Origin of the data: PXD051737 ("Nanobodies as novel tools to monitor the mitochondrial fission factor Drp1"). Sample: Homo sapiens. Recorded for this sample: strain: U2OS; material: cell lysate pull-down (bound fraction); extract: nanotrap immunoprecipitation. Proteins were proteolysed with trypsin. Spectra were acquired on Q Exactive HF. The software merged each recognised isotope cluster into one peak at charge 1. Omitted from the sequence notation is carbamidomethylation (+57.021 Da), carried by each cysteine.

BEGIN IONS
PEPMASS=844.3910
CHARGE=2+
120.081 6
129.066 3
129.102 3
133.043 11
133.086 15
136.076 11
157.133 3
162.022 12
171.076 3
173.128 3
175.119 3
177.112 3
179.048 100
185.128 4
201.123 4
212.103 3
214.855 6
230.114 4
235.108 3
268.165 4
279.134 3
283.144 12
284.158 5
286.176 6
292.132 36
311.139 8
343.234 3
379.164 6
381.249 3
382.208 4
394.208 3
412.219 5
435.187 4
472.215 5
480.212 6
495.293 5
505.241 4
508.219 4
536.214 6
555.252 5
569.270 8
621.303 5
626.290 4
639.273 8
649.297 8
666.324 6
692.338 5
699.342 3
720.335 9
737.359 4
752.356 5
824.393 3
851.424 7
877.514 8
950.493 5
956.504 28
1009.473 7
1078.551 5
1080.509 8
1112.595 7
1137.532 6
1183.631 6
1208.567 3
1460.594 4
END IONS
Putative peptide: YFAGNLASGGAAGATSLC [0.99]
Modified residues: only the fixed ones; Elemental formula: C72H110N20O25S; Precursor mass error: +0.2 ppm; Explained intensity: 56%; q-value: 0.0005; Measured neutral mass: 1686.767 Da
Assigned peaks:
- 179.048: y1
- 292.132: y2
- 379.164: y3
- 480.212: y4
- 311.139: b2
- 666.324: b6
- 737.359: b7
- 824.393: b8
- 1009.473: b11
- 1080.509: b12
- 1137.532: b13
- 1208.567: b14
- 536.214: b5-NH3
- 649.297: b6-NH3
- 720.335: b7-NH3
- 283.144: a2
- 129.066: internal-AG
- 157.133: internal-LA-CO
- 173.128: internal-SL-CO
- 185.128: internal-LA
- 201.123: internal-SL
- 212.103: internal-GAT-H2O
- 230.114: internal-GAT
- 120.081: imm. F
- 133.043: imm. C(cam)
- 136.076: imm. Y